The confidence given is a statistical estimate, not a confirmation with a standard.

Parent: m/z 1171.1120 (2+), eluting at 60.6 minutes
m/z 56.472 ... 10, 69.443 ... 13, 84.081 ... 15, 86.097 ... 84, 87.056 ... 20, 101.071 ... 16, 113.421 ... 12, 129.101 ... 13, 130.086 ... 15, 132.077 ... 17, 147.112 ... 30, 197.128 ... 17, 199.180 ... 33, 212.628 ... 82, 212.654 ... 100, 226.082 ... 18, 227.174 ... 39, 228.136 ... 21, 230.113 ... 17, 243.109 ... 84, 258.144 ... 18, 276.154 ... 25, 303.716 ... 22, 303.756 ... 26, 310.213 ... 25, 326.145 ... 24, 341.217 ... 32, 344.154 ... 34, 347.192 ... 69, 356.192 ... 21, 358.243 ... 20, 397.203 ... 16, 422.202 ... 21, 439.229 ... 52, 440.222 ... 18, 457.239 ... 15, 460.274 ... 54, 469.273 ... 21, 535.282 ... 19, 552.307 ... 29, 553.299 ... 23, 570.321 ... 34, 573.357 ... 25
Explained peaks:
- 147.112: y1 +K
- 276.154: y2 +E
- 347.192: y3 +A
- 460.274: y4 +I
- 573.357: y5 +I
- 227.174: b2 +LL
- 341.217: b3 +N
- 469.273: b4 +Q
- 570.321: b5 +T
- 129.101: y1-H2O
- 130.086: y1-NH3
- 258.144: y2-H2O
- 552.307: b5-H2O
- 553.299: b5-NH3
- 199.180: a2
- 230.113: internal QT
- 243.109: internal NQ
- 326.145: internal NQT-H2O
- 344.154: internal NQT
- 356.192: internal LNQ
- 397.203: internal LADP
- 457.239: internal LNQT
- 84.081: immonium K-NH3
- 86.097: immonium L/I
- 87.056: immonium N
- 101.071: immonium Q
Rank 1: LLNQTLAETLADPDSGEIIAEK (confidence 90%)
Mods: none
Theoretical neutral mass: 2340.2060 Da
Precursor mass error: +1.5 ppm
Matched intensity: 62%
Cleavages seen: 9 of 21
Protein: DNA-directed RNA polymerase subunit beta (rpoB, A0A3F3HHE0)
Species: Fructobacillus tropaeoli

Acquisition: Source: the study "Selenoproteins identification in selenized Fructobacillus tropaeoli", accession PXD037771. Origin (species): Fructobacillus tropaeoli. Experimental condition: strain: CRL 2034; material: cell-free extract; medium: MRSf; time: 24 h growth; extract: size-exclusion chromatography selenium peak fraction, trypsin digest. Proteolysis was carried out with trypsin. Fragmentation by HCD; spectra measured on Q Exactive HF.